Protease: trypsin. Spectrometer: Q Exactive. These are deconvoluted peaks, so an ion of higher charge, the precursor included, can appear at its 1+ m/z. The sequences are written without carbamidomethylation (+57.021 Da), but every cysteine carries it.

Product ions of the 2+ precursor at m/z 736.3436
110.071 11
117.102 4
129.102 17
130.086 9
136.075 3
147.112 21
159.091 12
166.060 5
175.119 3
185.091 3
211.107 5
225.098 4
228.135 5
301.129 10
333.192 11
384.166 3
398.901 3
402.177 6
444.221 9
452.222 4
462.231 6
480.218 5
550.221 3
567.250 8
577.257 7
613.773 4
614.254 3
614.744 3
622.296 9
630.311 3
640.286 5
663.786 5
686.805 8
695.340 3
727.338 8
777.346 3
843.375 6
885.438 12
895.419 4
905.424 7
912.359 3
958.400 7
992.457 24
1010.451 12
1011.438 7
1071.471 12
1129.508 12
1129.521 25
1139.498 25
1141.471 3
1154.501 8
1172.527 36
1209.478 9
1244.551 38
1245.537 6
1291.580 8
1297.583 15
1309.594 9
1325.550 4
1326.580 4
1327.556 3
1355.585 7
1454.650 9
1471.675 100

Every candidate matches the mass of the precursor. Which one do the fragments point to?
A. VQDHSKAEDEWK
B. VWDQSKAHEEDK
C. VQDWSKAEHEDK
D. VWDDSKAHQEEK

Option A.

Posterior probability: 0.99
Fragment ions: 147.112 y1, 333.192 y2, 462.231 y3, 577.257 y4, 777.346 y6, 905.424 y7, 992.457 y8, 1129.521 y9, 1244.551 y10, 686.805 y11^2+, 228.135 b2, 480.218 b4, 567.250 b5, 695.340 b6, 895.419 b8, 1010.451 b9, 1139.498 b10, 1325.550 b11, 129.102 y1-H2O, 130.086 y1-NH3, 444.221 y3-H2O, 613.773 y10-H2O^2+, 1355.585 y11-NH3, 211.107 b2-NH3, 550.221 b5-NH3, 452.222 a4, 1297.583 a11, 727.338 prec-H2O^2+, 1471.675 prec, 225.098 internal HS, 110.071 H immonium, 159.091 W immonium